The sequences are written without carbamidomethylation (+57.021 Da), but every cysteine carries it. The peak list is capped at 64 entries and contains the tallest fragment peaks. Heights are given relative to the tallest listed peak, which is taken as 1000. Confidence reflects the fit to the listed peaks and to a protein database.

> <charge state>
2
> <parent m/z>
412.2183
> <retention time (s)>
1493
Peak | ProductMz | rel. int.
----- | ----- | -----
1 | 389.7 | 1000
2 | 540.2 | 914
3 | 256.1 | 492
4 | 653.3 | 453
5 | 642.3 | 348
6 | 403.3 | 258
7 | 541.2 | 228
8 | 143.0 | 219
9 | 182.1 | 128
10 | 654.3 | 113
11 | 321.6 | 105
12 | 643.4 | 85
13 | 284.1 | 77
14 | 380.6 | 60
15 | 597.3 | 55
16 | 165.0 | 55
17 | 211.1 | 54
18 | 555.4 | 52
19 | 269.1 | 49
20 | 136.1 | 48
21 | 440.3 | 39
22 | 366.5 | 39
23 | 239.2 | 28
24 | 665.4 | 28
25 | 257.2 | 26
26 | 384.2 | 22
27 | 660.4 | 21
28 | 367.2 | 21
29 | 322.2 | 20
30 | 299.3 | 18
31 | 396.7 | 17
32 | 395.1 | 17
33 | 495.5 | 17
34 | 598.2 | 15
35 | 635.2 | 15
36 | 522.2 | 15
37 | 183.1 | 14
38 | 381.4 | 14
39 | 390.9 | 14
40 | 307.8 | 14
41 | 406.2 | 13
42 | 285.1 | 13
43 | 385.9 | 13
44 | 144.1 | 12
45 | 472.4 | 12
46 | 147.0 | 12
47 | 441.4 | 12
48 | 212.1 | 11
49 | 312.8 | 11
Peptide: no confident match

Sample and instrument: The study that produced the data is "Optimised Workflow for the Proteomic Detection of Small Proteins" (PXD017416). organism=Bacillus subtilis subsp. subtilis str. 168. Recorded for this sample: strain: 168 trp+; material: cells (intracellular proteins); extract: Lys-C digest; method: LTQ Orbitrap Elite, CID. Fragmentation | CID. Fragment m/z values are accurate only to about 0.5.